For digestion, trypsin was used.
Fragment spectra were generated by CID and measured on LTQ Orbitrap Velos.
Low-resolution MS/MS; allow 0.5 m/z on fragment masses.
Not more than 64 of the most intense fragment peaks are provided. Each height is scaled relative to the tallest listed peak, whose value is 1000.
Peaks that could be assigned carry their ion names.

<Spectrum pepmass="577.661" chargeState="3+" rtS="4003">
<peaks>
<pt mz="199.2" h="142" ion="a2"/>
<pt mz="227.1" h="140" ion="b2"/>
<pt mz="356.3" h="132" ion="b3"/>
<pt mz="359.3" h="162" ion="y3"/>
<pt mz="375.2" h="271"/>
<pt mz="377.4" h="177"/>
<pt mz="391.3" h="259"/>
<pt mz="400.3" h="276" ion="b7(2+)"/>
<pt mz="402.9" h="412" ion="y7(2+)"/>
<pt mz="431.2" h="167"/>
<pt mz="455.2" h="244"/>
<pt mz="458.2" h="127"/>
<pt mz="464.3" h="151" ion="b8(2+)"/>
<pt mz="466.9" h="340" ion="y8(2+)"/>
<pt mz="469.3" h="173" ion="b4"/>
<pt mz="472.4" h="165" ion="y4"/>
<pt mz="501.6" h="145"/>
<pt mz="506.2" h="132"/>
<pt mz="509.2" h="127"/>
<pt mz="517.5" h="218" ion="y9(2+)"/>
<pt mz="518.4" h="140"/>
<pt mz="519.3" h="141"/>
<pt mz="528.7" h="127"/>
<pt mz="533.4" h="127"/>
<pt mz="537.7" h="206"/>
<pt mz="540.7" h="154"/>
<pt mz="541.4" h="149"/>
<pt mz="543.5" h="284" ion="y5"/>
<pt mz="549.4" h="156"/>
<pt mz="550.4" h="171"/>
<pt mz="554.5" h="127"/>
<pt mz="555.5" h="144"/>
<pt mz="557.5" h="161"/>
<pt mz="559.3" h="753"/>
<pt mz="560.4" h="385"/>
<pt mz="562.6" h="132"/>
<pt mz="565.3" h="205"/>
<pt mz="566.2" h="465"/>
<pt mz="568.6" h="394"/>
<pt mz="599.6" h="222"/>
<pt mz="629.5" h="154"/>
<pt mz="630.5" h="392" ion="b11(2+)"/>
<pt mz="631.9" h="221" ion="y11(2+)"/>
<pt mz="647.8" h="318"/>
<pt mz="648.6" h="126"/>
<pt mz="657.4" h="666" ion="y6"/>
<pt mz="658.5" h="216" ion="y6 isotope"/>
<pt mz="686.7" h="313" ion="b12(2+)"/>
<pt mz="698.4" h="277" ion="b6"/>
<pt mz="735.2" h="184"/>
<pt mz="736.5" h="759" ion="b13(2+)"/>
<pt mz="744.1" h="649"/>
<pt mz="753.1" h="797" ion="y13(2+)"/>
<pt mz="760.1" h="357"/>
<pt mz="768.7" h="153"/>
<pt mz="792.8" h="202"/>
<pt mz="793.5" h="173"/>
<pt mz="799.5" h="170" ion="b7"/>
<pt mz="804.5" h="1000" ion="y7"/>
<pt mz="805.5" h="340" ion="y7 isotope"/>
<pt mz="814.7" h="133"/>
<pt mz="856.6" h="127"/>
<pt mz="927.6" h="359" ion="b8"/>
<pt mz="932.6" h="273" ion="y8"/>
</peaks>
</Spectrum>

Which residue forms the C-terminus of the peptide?
K, lysine.

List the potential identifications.
LIEINDTQFNALVLK, firm

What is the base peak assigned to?
The peak at m/z 804.5 is y7: the last 7 residues (FNALVLK), charge 1+.

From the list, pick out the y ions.
y3, y4, y5, y6, y7, y8, y9, y11 and y13.